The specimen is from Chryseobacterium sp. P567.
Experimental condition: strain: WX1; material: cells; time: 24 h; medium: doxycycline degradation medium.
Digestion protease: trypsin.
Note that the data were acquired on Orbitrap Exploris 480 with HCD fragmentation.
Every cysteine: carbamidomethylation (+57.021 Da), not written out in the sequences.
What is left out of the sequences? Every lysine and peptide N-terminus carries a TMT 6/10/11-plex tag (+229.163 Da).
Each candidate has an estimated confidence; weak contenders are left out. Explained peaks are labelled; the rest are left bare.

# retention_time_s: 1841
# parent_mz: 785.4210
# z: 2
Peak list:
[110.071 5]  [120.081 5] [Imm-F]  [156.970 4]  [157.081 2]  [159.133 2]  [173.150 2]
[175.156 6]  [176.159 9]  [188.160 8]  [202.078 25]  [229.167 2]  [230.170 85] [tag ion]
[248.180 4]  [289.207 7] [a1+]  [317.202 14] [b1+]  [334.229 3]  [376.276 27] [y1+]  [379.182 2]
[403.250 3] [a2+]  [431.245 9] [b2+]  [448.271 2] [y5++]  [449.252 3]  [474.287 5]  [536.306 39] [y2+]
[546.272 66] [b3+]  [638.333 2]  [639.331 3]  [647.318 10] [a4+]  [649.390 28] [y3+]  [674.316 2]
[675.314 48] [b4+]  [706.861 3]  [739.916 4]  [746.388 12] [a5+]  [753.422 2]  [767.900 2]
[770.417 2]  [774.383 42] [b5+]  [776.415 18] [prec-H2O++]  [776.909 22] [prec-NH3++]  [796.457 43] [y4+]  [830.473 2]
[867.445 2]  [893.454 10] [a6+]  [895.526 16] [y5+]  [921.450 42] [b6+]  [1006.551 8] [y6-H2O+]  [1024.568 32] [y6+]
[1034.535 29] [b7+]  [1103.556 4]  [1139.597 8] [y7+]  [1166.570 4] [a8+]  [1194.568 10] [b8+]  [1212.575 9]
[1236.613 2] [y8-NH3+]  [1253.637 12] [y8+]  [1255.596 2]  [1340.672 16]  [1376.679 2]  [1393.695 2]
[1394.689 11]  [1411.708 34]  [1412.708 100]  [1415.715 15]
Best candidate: SNDEVFLCK [very strong]
Monoisotopic mass: 1568.8274 Da; Precursor mass error: +0.0 ppm; Bonds covered: 8 of 8; Neutral mass: 1568.827 Da; Specificity: one end was not made by the enzyme; Order not shown by the fragments: none